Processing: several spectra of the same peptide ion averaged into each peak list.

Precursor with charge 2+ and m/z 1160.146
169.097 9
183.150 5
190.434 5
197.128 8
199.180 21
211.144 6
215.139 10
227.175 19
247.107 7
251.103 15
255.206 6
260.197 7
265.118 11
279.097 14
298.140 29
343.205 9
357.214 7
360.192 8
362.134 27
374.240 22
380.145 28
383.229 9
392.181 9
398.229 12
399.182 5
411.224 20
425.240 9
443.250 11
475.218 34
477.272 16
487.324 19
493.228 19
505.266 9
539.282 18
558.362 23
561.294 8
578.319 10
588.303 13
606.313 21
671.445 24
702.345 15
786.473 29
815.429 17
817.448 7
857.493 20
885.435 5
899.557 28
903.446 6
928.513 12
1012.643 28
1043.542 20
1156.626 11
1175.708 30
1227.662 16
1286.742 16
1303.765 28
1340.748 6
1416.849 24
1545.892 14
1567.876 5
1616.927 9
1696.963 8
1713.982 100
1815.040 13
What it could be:
- LLDYTPAEIQYLIDLAINLK (0.99)
Modifications: none
Order not shown by the fragments: D3-Y4, L19-K20
Identified fragments: 169.10 (internal PA); 199.18 (a2); 227.18 (b2); 247.11 (internal YT-H2O); 251.10 (internal DY-CO); 260.20 (y2); 265.12 (internal YT); 279.10 (internal DY); 298.14 (internal PAE); 357.21 (y3-NH3); 362.13 (internal DYT-H2O); 374.24 (y3); 380.15 (internal DYT); 392.18 (internal LDY); 399.18 (internal TPAE); 411.22 (internal PAEI); 477.27 (a4); 487.32 (y4); 493.23 (internal LDYT); 505.27 (b4); 539.28 (internal PAEIQ); 558.36 (y5); 578.32 (a5); 588.30 (b5-H2O); 606.31 (b5); 671.45 (y6); 702.35 (internal PAEIQY); 786.47 (y7); 857.49 (y15 2+); 885.44 (b8-H2O); 899.56 (y8); 903.45 (b8); 1012.64 (y9); 1175.71 (y10); 1286.74 (y11-NH3); 1303.77 (y11); 1416.85 (y12); 1545.89 (y13); 1616.93 (y14); 1696.96 (y15-NH3); 1713.98 (y15); 1815.04 (y16)

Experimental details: The sample was taken from Escherichia coli. MS2 fragmentation method: HCD.